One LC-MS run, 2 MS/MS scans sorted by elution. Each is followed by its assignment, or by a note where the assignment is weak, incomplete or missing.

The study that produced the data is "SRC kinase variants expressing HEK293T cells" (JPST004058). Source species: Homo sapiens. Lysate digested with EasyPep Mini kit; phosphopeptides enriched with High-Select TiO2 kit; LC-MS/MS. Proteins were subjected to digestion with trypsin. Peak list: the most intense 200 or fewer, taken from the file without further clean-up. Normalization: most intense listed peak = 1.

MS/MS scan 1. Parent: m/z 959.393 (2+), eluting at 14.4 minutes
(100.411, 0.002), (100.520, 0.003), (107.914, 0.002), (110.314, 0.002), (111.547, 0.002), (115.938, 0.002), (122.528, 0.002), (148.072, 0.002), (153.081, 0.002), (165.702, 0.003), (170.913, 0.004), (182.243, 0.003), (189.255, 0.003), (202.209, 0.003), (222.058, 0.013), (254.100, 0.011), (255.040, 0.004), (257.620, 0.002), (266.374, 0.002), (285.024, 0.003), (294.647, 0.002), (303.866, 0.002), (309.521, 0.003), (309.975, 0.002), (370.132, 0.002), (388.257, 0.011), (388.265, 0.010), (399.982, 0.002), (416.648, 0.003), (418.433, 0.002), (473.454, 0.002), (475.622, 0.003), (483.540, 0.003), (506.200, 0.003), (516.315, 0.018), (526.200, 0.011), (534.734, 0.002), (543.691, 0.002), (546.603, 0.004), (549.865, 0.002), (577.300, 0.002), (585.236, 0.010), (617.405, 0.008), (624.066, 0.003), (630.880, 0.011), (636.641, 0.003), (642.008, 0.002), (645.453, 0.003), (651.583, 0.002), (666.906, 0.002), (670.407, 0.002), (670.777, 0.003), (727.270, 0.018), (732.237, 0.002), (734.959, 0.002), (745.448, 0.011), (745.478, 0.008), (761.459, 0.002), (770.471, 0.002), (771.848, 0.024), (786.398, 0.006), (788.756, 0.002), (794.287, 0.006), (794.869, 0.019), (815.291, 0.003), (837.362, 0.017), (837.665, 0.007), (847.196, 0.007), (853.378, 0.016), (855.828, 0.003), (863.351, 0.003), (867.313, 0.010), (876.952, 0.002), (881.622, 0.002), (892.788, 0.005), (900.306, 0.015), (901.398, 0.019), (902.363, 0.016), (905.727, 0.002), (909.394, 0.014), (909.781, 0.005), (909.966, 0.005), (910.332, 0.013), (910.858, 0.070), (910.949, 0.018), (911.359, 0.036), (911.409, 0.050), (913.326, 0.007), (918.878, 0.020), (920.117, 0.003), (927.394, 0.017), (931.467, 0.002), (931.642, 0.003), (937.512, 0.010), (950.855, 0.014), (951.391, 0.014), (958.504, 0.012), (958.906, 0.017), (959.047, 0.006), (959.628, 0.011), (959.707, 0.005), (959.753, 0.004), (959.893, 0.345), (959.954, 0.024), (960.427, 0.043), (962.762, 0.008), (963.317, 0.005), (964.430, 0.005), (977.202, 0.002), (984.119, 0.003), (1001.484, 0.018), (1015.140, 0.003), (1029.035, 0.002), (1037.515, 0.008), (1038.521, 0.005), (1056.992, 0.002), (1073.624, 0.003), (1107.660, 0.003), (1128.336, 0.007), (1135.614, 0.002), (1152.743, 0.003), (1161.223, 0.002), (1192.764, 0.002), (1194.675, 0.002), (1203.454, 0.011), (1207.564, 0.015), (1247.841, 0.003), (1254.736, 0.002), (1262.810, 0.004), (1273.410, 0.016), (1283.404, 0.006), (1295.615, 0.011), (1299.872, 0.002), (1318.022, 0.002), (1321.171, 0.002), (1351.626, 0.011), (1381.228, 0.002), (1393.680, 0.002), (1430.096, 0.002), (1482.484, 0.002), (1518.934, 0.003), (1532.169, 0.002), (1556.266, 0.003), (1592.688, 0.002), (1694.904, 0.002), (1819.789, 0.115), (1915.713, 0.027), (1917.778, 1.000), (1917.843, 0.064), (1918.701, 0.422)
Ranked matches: unidentified

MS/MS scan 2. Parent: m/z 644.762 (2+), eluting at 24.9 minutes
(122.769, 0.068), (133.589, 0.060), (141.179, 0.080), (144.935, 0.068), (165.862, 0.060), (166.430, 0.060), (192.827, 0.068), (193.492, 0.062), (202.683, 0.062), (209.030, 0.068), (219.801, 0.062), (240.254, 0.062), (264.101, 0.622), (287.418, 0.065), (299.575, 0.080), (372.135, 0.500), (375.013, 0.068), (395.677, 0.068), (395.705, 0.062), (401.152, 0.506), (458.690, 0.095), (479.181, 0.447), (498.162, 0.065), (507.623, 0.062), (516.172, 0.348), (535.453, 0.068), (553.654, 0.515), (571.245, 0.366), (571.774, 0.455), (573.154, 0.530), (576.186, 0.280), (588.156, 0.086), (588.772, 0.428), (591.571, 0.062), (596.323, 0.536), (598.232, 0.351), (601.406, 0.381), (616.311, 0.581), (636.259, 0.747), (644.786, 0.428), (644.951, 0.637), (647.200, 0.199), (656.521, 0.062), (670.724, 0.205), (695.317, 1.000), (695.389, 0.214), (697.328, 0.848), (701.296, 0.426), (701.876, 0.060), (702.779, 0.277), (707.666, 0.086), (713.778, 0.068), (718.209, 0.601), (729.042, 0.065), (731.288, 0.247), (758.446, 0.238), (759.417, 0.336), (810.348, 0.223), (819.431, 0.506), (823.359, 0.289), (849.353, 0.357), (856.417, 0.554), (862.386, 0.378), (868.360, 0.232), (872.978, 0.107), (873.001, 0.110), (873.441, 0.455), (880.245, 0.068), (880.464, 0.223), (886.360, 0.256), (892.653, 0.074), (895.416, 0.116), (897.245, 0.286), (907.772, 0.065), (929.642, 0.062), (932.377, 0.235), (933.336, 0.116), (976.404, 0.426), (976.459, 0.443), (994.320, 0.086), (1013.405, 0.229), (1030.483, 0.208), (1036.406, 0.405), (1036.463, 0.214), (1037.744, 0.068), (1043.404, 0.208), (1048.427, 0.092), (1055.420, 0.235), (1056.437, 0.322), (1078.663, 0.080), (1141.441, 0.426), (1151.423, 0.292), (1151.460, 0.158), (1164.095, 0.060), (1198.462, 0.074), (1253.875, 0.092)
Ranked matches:
1. FSEDDPEYMR (50%)
Peak assignments: y_5 = 695.317, parent-NH3²⁺ = 636.259, b_4 = 479.181, y_9 = 1141.441, y_8-H2O = 1036.406, b_5-H2O = 576.186, y_6 = 810.348